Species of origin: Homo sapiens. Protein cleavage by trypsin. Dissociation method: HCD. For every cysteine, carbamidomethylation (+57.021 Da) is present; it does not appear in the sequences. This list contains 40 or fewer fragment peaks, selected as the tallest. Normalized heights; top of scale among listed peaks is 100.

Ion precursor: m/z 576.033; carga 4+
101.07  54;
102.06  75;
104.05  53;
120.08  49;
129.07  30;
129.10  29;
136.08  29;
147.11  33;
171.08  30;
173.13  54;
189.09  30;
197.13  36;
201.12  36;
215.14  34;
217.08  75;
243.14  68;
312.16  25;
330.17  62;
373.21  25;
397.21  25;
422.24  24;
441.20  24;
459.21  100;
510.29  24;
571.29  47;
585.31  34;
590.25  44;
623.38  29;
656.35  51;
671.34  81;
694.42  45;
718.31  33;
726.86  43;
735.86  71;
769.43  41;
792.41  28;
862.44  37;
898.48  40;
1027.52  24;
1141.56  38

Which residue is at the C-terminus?
Lysine, K.

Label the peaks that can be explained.
y1+ +K (147.11), y3+ +M(ox)K (422.24), y4+ +Y (585.31), y5+ +A (656.35), y6+ +L (769.43), y7+ +E (898.48), y8+ +E (1027.52), y9+ +N (1141.56), y9++ (571.29), y11++ +SL (671.34), y12++ +E (735.86), y13++ +I (792.41), b2+ +TD (217.08), b3+ +L (330.17), b4+ +E (459.21), b5+ +M (590.25), b6+ +Q (718.31), y1-H2O+ (129.10), y12-H2O++ (726.86), b3-H2O+ (312.16), b4-H2O+ (441.20), a2+ (189.09), int(SL-CO) (173.13), int(SL) (201.12), int(LE-CO) (215.14), int(LE) (243.14), immonium Q (101.07), immonium E (102.06), immonium M (104.05), immonium Y (136.08)

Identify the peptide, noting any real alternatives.
TDLEMQIESLNEELAYM(ox)KK
Reliability: confident

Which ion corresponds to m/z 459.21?
The identity of the m/z 459.21 peak is b4+: the first 4 residues (TDLE), charge 1+.